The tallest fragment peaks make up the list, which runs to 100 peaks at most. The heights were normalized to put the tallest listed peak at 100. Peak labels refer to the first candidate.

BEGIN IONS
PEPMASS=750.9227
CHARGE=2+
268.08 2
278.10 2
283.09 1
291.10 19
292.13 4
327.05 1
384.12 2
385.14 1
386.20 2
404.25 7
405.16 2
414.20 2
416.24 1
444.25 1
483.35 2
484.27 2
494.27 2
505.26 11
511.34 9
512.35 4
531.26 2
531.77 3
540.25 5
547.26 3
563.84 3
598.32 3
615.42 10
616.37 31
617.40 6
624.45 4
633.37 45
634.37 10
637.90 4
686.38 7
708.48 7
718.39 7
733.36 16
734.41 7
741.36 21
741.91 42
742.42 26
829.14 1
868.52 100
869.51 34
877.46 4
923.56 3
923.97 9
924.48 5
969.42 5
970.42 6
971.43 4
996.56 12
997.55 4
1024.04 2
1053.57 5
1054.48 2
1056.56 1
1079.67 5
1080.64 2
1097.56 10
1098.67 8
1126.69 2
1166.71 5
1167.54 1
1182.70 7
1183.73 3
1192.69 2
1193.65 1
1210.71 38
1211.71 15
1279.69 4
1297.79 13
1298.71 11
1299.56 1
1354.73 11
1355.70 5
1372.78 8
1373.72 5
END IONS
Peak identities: 291.10 -> y3, 404.25 -> y4, 505.26 -> y5, 633.37 -> y6, 877.46 -> y8, 637.90 -> y11^2, 511.34 -> b4, 624.45 -> b5, 868.52 -> b7, 996.56 -> b8, 1097.56 -> b9, 1210.71 -> b10, 1297.79 -> b11, 1354.73 -> b12, 386.20 -> y4-H2O, 615.42 -> y6-H2O, 616.37 -> y6-NH3, 494.27 -> b4-NH3, 1079.67 -> b9-H2O, 1192.69 -> b10-H2O, 1279.69 -> b11-H2O, 1182.70 -> a10, 741.91 -> prec-H2O^2, 405.16 -> y4 13C, 512.35 -> b4 13C, 617.40 -> y6-NH3 13C, 634.37 -> y6 13C, 869.51 -> b7 13C, 997.55 -> b8 13C, 1098.67 -> b9 13C, 1211.71 -> b10 13C, 1298.71 -> b11 13C, 1355.70 -> b12 13C
Call: LLQRIEDQTISGK 99%
Monoisotopic mass: 1499.8308 Da | Share of listed intensity explained: 71% | Bond coverage: 9 of 12 | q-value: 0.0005 | Protein's organism: Acidithiobacillus caldus | Measured neutral mass: 1499.831 Da

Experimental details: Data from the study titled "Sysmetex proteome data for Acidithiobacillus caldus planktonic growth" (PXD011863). The specimen is from Acidithiobacillus caldus. Conditions of this sample: material: planktonic cells. For digestion, trypsin was used. The peptides were measured on LTQ Orbitrap Elite. Fragment masses are of low resolution, good to about 0.5 m/z.